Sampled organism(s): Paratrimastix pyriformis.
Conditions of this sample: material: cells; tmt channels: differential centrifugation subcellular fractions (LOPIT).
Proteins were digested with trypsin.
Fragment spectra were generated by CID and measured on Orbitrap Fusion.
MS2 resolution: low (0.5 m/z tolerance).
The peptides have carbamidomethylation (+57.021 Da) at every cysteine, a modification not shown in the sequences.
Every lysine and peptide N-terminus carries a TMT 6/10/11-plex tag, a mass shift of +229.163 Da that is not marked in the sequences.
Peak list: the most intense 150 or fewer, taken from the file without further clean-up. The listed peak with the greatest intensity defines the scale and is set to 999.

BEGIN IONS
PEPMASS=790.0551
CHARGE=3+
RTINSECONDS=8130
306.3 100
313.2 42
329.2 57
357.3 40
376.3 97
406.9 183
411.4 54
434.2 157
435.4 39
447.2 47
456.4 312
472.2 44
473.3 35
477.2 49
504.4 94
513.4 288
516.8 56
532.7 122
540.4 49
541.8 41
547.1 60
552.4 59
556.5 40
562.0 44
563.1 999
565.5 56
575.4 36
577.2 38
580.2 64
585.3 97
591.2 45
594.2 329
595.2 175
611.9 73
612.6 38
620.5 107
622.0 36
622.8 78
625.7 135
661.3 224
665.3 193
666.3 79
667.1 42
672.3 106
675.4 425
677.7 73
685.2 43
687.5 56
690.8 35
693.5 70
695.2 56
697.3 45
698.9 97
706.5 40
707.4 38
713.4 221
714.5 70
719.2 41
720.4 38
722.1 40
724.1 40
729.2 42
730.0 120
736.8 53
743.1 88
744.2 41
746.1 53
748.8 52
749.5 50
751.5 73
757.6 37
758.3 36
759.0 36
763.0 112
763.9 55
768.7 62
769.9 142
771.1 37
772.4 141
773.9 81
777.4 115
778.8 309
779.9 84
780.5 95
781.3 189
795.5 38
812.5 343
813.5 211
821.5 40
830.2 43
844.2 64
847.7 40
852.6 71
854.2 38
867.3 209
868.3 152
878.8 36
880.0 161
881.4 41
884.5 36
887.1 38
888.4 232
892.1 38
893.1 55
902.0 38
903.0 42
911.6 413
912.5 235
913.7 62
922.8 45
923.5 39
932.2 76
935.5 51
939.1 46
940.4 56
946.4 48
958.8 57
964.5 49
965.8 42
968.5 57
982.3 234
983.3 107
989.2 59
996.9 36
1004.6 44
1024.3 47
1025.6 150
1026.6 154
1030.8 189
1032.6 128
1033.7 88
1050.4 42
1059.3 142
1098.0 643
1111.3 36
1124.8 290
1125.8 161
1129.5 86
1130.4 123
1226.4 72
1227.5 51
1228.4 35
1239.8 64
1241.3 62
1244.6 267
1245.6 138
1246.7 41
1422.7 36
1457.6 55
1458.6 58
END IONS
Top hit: LEIQVVNVDFDSDACQMR
Estimated confidence: confident, 99%
Monoisotopic mass: 2367.1402 Da
Intensity explained: 46%
Taxon: Paratrimastix pyriformis
Residues whose order the peaks leave open: L1-E2, S12-D13
Peak assignments:
- 563.1: b8^2
- 1098.0: b17^2
- 911.6: b6
- 812.5: b5
- 594.2: y4
- 456.4: b6^2
- 778.8: y13^2
- 1124.8: b8
- 513.4: b7^2
- 912.5: b6 13C
- 982.3: y8
- 713.4: b4
- 813.5: b5 13C
- 867.3: y7
- 665.3: y5
- 406.9: b5^2
- 1125.8: b8 13C
- 434.2: y3
- 1025.6: b7
- 769.9: y13-H2O^2
- 620.5: b9^2
- 983.3: y8 13C
- 672.3: y11^2
- 306.3: y2
- 585.3: b3
- 1129.5: y9
- 666.3: y5 13C
- 714.5: b4 13C
- 1239.8: b9
- 1458.6: y12 13C
- 1457.6: y12
- 472.2: b2
- 729.2: y12^2
- 577.2: y4-NH3